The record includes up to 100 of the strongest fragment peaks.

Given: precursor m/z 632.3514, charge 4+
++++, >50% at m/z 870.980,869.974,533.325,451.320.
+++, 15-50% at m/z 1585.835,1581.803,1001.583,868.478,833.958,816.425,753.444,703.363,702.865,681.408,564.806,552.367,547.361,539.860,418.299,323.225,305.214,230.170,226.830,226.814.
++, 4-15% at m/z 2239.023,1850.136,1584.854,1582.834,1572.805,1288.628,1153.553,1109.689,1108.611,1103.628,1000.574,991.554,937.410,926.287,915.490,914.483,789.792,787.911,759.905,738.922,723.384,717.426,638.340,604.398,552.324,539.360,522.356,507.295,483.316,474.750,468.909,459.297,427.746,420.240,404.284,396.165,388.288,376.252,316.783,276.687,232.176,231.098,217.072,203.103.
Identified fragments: 451.32 y1, 552.37 y2, 276.69 y2^2, 681.41 y3, 507.30 b2, 717.43 b4, 427.75 b5^2, 991.55 b6, 564.81 b7^2, 638.34 b8^2, 702.87 b9^2, 468.91 b9^3, 787.91 b11^2, 816.43 b12^2, 759.91 y11-17^2, 914.48 b14-18^2, 305.21 tag ion, 703.36 b9^2 M+1
Best match: [TMTpro]-MAPIHHHFELGGLTETK[TMTpro] - 0.99
Mods: a TMTpro tag on the N-terminus and a TMTpro tag on K17 | Error: +2.2 ppm | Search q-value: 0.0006 | Residues the ladder does not order: M1-A2, P3-I4, L10-G11, L13-T14

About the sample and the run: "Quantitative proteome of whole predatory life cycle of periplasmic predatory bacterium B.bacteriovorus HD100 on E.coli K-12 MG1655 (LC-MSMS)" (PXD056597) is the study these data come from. Organism of origin: Bdellovibrio bacteriovorus HD100. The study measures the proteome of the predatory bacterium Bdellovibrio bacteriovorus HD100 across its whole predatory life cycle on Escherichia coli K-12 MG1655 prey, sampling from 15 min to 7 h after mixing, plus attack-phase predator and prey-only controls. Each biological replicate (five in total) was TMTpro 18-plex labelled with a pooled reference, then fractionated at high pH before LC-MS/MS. Recorded for this sample: strain: HD100 and K-12 MG1655; material: cell pellet; genotype: wild type; medium: Ca/HEPES buffer. Digestion of the proteins employed trypsin. Data were collected on Orbitrap Fusion Lumos.